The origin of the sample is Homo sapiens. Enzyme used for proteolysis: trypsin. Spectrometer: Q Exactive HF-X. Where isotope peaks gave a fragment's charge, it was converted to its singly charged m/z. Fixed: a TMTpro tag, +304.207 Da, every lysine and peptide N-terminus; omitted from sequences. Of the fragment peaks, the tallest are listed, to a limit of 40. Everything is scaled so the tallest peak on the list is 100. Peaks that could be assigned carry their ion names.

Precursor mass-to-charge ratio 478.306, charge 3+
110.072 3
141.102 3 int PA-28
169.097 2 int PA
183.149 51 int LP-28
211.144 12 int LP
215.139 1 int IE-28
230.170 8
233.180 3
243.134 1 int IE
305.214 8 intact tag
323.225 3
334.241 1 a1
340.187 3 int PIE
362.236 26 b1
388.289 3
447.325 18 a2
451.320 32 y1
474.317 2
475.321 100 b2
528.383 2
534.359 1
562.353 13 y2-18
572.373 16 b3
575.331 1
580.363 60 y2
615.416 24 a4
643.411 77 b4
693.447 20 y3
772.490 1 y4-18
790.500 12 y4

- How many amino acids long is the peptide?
  The peptide has 8 residues.

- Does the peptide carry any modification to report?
  No, none.

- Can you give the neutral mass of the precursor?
  1431.896 Da, from (m/z − 1.00728) × 3.

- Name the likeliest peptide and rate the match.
  1. GLPAPIEK (high)
2. GLPAPLEK (very low)
These differ only by I and L, which have the same mass.